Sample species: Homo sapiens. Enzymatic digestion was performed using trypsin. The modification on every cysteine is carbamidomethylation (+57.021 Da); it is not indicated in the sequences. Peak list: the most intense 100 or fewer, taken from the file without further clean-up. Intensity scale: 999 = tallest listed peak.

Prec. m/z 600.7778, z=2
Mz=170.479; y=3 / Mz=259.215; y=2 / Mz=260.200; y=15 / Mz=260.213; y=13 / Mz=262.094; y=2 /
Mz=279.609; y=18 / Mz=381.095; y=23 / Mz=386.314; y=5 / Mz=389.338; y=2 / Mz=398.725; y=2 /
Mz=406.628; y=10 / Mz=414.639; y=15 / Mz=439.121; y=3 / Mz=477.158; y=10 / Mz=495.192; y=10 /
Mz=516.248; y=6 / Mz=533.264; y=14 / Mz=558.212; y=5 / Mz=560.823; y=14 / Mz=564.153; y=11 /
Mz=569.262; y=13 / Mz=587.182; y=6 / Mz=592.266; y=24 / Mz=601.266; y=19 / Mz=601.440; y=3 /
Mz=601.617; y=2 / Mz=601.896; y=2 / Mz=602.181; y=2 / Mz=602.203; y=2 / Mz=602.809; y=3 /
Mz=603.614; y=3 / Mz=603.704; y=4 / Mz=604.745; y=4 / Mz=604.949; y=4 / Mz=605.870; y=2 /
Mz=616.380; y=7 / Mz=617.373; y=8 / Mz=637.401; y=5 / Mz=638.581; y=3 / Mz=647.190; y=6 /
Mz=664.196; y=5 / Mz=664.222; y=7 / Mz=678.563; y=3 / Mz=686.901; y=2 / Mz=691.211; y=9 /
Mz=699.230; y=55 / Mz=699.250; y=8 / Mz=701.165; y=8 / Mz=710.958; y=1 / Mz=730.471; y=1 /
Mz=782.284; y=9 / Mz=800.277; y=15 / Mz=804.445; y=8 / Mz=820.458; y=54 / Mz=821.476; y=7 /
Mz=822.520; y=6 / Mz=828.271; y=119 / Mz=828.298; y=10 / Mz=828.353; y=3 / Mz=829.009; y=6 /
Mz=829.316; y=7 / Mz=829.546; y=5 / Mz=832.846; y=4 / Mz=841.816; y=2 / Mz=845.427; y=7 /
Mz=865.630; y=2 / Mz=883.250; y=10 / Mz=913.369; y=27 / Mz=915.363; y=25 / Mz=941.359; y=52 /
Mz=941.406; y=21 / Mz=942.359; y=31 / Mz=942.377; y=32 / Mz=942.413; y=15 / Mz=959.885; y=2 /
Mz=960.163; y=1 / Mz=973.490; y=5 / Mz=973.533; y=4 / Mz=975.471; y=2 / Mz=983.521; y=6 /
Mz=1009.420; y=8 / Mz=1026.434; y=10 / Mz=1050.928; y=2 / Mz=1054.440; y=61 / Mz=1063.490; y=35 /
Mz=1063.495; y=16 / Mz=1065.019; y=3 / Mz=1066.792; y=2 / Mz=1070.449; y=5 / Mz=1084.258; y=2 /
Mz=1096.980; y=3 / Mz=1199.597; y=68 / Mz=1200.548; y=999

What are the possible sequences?
HY(+79.97)GFNEILK
Posterior probability: 0.99

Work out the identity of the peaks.
260.200 y2
381.095 b2
414.639 b6^2
592.266 parent-17^2
699.230 b5
800.277 a6
820.458 y7
828.271 b6
941.359 b7
942.359 b7 13C
1054.440 b8
1063.490 y8
1200.548 parent

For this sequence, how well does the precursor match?
theoretical_mz=600.7761; error=+2.8 ppm.

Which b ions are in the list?
b2, b5, b6, b7 and b8.